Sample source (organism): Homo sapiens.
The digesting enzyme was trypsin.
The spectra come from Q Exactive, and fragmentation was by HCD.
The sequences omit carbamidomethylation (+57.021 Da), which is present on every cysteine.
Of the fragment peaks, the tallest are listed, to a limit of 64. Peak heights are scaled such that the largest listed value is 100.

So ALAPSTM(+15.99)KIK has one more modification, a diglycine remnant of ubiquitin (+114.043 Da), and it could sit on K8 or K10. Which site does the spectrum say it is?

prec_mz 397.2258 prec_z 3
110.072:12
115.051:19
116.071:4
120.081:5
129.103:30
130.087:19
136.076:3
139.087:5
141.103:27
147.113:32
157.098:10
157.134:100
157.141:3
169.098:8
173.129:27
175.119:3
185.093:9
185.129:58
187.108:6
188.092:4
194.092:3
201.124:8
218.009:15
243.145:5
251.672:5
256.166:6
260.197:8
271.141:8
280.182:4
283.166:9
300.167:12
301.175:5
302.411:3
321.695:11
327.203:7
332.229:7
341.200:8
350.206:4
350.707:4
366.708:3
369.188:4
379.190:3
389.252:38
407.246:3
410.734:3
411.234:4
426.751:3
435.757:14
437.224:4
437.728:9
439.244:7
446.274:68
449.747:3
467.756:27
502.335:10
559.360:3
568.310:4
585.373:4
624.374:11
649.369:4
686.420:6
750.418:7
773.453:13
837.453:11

The assignment to K8 agrees with y1 at 147.113 and y2 at 260.197, while the assignment to K10 does not. The site turns out to be K8: ALAPSTM(+15.99)K(+114.04)IK.

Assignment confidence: almost certain
What each peak is: a2 (157.134), b2 (185.129), y1 (147.113), y1-H2O (129.103), y7++ (467.756), y1-NH3 (130.087), y7-CH4SO++ (435.757), y6-CH4SO (773.453), y6 (837.453), y3 (502.335), y2 (260.197), y5 (750.418), y5-CH4SO (686.420), b3 (256.166), y3++ (251.672), y4 (649.369), y4-CH4SO (585.373), y5-H2O++ (366.708)